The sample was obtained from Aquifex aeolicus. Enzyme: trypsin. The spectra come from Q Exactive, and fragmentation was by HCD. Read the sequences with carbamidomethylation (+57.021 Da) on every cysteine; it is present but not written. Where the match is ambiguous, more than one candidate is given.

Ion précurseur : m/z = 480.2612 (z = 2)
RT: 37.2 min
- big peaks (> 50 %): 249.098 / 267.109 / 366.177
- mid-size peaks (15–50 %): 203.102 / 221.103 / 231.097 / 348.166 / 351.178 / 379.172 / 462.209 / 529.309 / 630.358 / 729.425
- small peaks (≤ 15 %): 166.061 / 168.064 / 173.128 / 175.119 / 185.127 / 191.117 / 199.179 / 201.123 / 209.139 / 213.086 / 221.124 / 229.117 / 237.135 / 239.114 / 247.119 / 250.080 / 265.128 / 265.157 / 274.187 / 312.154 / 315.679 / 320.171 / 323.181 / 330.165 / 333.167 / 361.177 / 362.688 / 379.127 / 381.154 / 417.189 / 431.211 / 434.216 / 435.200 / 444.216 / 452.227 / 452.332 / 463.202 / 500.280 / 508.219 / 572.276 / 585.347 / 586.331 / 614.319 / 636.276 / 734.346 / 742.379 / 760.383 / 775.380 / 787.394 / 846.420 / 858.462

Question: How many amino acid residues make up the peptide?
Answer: The peptide has 9 residues.

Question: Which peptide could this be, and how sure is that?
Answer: TEVTPASVR
Probability: 99%

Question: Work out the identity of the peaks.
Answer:
- 175.119: y1
- 274.187: y2
- 529.309: y5
- 265.157: y5(2+)
- 630.358: y6
- 315.679: y6(2+)
- 729.425: y7
- 858.462: y8
- 231.097: b2
- 330.165: b3
- 431.211: b4
- 213.086: b2-H2O
- 312.154: b3-H2O
- 203.102: a2

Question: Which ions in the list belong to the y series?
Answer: y1, y2, y5, y6, y7 and y8.

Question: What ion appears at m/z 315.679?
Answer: The peak at m/z 315.679 is the ion y6(2+), which here means the last 6 residues (TPASVR), charge 2+.

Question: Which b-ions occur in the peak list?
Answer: b2, b3 and b4.